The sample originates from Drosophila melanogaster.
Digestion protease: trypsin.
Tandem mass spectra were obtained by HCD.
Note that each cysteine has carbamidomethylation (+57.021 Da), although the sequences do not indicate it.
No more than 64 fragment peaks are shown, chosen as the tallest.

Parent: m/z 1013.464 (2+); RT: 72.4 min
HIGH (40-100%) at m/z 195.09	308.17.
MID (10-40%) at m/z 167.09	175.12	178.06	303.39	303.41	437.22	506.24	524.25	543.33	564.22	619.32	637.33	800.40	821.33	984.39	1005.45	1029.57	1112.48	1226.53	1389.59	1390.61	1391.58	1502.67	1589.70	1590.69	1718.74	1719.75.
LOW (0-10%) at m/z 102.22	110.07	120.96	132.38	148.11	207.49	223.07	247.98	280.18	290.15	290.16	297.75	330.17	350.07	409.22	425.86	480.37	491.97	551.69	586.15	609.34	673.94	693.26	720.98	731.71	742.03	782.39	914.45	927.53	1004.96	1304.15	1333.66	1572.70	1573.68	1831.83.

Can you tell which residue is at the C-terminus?
Residue: arginine (R).

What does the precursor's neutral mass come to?
2024.913 Da, found by subtracting 1.00728 from the m/z and multiplying the difference by 2.

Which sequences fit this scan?
GHIESLYNKYQECNDR (99%)

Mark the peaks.
175.12 is y1, 290.15 is y2, 564.22 is y4, 693.26 is y5, 821.33 is y6, 984.39 is y7, 1112.48 is y8, 1226.53 is y9, 1389.59 is y10, 1502.67 is y11, 1589.70 is y12, 1718.74 is y13, 1831.83 is y14, 195.09 is b2, 308.17 is b3, 437.22 is b4, 524.25 is b5, 637.33 is b6, 800.40 is b7, 914.45 is b8, 1333.66 is b11, 290.16 is b3-H2O, 506.24 is b5-H2O, 619.32 is b6-H2O, 782.39 is b7-H2O, 1719.75 is b14-NH3, 167.09 is a2, 280.18 is a3, 409.22 is a4, 609.34 is a6, 1004.96 is p-NH3^2+, 330.17 is int(IES), 110.07 is Imm-H, 1590.69 is y12 iso1

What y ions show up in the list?
y1, y2, y4, y5, y6, y7, y8, y9, y10, y11, y12, y13 and y14.

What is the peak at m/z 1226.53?
You are looking at y9 at m/z 1226.53, which corresponds to the last 9 residues (NKYQECNDR), charge 1+.